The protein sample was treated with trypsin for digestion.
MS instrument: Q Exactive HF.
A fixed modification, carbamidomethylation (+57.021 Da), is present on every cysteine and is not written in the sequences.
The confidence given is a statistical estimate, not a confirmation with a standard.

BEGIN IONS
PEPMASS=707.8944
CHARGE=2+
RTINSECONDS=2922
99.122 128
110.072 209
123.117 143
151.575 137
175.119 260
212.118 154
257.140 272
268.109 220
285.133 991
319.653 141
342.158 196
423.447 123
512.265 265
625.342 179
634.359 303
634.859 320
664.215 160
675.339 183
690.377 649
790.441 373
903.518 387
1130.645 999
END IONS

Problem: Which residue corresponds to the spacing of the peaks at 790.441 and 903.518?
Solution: Measured gap 113.077 versus residue mass 113.084: a match to leucine or isoleucine (L/I).

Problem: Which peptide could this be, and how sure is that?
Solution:
  FHGGLIASEISKR 0.99

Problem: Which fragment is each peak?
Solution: {"immonium H": 110.072, "y1": 175.119, "a2": 257.140, "b2": 285.133, "b3": 342.158, "b5": 512.265, "b6": 625.342, "y12(2+)": 634.359, "y12(2+)+i": 634.859, "y7": 790.441, "y8": 903.518, "y11": 1130.645}

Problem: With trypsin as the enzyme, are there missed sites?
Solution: 1, on the C-terminal side of K12.

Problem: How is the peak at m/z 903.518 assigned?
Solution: Ion: y8. m/z: 903.518. Corresponds to the last 8 residues (IASEISKR), charge 1+.

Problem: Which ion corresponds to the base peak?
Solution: Peak m/z 1130.645 -> y11: the last 11 residues (GGLIASEISKR), charge 1+.